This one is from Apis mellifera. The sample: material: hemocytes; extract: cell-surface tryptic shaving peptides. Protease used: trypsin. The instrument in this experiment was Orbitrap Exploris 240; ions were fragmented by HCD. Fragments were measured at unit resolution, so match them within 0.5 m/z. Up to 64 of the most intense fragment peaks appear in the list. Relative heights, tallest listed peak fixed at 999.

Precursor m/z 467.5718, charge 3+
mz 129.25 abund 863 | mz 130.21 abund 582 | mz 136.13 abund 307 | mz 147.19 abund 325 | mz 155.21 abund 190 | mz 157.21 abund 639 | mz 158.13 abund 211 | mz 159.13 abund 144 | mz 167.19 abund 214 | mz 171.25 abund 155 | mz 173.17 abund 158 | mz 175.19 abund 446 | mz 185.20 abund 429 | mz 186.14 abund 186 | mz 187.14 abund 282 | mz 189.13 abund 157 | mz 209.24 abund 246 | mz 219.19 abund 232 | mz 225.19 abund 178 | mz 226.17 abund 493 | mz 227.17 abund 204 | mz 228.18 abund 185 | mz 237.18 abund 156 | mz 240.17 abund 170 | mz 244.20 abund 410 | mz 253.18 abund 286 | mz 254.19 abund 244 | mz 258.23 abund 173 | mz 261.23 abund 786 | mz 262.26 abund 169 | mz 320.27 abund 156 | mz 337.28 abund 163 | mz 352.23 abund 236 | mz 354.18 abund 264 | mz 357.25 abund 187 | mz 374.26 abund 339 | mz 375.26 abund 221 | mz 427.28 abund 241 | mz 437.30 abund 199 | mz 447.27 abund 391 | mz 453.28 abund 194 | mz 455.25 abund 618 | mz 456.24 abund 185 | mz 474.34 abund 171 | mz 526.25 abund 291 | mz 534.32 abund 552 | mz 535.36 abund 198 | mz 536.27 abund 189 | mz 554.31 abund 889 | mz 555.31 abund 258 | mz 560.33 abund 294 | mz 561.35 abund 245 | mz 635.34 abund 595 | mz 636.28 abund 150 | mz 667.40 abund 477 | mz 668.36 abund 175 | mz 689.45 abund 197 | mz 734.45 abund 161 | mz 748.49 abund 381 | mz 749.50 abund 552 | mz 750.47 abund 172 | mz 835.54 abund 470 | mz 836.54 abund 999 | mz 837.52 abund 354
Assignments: 147.19 y1; 261.23 y2; 447.27 y4; 534.32 y5; 635.34 y6; 734.45 y7; 455.25 b4; 554.31 b5; 667.40 b6; 129.25 y1-H2O; 175.19 a2; 427.28 a4; 456.24 b4 isotope; 535.36 y5 isotope; 555.31 b5 isotope; 636.28 y6 isotope; 668.36 b6 isotope
Best match: TTDHVIVTSGENK 0.99
Modified residues: none
Molecular formula: C58H97N17O23
Monoisotopic mass: 1399.6943 Da
Precursor error: -0.5 ppm
Bonds covered: 8 of 12
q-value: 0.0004
Protein: Glucosidase II subunit alpha (551205, A0A7M7IXJ7)
Protein's organism: Apis mellifera